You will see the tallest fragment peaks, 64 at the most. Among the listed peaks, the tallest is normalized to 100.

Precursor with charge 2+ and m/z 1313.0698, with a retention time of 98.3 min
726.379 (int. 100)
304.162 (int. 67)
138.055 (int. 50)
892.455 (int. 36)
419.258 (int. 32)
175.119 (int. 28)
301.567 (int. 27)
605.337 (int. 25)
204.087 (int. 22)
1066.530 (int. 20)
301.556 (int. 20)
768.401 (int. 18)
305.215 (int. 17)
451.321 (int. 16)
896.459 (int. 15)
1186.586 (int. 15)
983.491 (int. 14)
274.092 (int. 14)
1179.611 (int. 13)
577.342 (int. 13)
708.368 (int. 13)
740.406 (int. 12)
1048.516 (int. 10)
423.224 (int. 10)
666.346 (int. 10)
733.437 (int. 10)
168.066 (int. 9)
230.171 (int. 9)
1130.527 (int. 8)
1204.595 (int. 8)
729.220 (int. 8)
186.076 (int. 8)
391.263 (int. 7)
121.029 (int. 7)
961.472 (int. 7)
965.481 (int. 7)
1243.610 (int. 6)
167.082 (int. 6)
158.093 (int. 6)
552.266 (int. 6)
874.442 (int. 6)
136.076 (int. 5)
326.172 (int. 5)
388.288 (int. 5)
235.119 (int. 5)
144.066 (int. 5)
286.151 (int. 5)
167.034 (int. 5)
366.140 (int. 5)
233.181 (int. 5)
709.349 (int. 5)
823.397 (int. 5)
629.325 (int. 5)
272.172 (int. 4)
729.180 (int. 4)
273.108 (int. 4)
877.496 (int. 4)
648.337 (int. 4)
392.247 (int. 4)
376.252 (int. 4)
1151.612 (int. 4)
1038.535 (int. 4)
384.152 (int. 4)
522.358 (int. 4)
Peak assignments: [(175.119, "y1"), (304.162, "y2"), (629.325, "y5"), (726.379, "y6"), (419.258, "b1"), (605.337, "b2"), (768.401, "b3"), (896.459, "b4"), (983.491, "b5"), (1130.527, "b6"), (1243.610, "b7"), (158.093, "y1-NH3"), (286.151, "y2-H2O"), (708.368, "y6-H2O"), (709.349, "y6-NH3"), (892.455, "y8-H3PO4"), (965.481, "b5-H2O"), (1066.530, "b6-CH4SO"), (1179.611, "b7-CH4SO"), (391.263, "a1"), (577.342, "a2"), (740.406, "a3"), (326.172, "internal PLD"), (423.224, "internal PPLD"), (552.266, "internal PPLDE"), (136.076, "immonium Y"), (305.215, "whole tag")]
Assignment: [+304.2071]-NWYQSM[+15.9949]IPQS[+79.9663]PS[+79.9663]PPLDER - fairly confident
Mods: a TMTpro tag on the N-terminus, oxidation on M6, phosphorylation on S10 and phosphorylation on S12
Chemical formula: C103[13C]7H168N26[15N]2O40P2S
Monoisotopic mass: 2624.1344 Da
Intensity explained: 60%
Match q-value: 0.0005
Protein: Phosphodiesterase (Pde4b, B1AWC9)
Protein's organism: Mus musculus
Stretches of unproven order: P8-S12, P14-D16

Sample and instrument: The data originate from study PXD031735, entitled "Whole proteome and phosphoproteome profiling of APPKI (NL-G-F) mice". The sample comes from Mus musculus. Brain proteome and phosphoproteome of APP knock-in (NL-G-F) mice were profiled with TMT labelling and compared with wild type controls to understand molecular changes in amyloid pathology. Conditions of this sample: material: brain. Digestion protease: trypsin. MS instrument: Q Exactive HF | fragmentation: HCD.